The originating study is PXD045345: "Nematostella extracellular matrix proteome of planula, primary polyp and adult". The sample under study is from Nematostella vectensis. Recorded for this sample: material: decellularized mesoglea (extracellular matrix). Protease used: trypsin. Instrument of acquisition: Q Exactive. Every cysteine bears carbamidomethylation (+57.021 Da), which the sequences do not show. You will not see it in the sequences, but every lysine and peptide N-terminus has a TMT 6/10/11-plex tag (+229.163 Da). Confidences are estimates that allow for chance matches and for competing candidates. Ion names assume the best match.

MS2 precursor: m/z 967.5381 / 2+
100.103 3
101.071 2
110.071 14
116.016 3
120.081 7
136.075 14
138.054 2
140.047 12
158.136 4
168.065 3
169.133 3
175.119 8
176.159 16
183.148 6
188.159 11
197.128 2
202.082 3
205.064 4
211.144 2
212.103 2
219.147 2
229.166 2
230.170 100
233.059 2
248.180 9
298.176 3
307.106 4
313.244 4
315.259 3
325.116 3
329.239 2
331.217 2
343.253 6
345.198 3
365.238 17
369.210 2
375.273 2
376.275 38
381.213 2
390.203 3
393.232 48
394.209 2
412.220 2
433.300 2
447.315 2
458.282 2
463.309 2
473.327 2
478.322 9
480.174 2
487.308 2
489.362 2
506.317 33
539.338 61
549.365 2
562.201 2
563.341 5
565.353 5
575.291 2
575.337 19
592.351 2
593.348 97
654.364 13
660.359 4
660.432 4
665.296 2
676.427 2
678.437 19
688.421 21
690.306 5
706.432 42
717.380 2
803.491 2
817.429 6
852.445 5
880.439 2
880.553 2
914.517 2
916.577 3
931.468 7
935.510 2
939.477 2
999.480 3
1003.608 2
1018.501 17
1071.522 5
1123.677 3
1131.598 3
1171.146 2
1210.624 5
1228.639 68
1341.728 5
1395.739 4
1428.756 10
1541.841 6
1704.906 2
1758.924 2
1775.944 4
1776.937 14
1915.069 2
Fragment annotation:
ion	m/z
y1	376.275
y2	539.338
y3	654.364
y4	817.429
y5	931.468
y6	1018.501
y7	1131.598
y8	1228.639
y9	1341.728
y10	1428.756
y11	1541.841
b1	393.232
b2	506.317
b3	593.348
b4	706.432
b5	803.491
b6	916.577
b7	1003.608
b10	1395.739
y8-H2O	1210.624
b3-H2O	575.337
b4-H2O	688.421
a1	365.238
a2	478.322
a3	565.353
a4	678.437
internal IP-CO	183.148
internal SN	202.082
internal IP	211.144
internal SIP	298.176
internal PISN	412.220
internal SNYD	480.174
internal PISNYD	690.306
Y immonium	136.075
whole tag	230.170
Peptide call: YISIPISNYDYK [almost certain]
Molecular formula: C86[13C]8H142N16[15N]2O25
Theoretical neutral mass: 1933.0603 Da
Share of listed intensity explained: 75%
Bonds covered: 11 of 11
Protein match: Peptidase S9 prolyl oligopeptidase catalytic domain-containing protein (NEMVEDRAFT_v1g197267, A7RHN7)
Stretches of unproven order: none